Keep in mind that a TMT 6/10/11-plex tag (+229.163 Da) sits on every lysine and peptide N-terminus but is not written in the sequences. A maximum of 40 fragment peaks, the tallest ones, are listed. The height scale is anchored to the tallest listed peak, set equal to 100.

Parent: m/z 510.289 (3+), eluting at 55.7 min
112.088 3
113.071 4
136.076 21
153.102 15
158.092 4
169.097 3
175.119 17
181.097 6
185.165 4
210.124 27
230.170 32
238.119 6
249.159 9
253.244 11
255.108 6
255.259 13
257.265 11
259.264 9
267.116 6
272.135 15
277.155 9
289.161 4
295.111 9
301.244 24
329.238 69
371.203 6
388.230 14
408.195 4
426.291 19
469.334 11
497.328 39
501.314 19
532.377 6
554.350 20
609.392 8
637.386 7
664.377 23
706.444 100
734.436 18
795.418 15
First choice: VPAGT(-18.01)PMYLVNR, probability 0.90
PTMs: dehydration on T5; Calculated mass: 1527.8435 Da; Source protein: p54 protein (p54, O49927)
What each peak is: 112.088: immonium R-NH3; 136.076: immonium Y; 153.102: internal T(-18.01)P-CO; 158.092: y1-NH3; 169.097: internal PA; 175.119: y1; 181.097: internal T(-18.01)P; 230.170: tag ion; 238.119: internal GT(-18.01)P; 249.159: internal YL-CO; 267.116: internal MY-CO; 272.135: y2-NH3; 277.155: internal YL; 289.161: y2; 295.111: internal MY; 301.244: a1; 329.238: b1; 371.203: y3-NH3; 388.230: y3; 408.195: internal MYL; 426.291: b2; 469.334: a3; 497.328: b3; 501.314: y4; 554.350: b4; 609.392: a5; 637.386: b5; 664.377: y5; 706.444: a6; 734.436: b6; 795.418: y6

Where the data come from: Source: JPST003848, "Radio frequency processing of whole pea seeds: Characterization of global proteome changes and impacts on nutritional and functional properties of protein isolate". Sampled organism(s): Lathyrus oleraceus subsp. oleraceus. The sample: material: seed protein isolate. Digest: trypsin. The instrument was Q Exactive.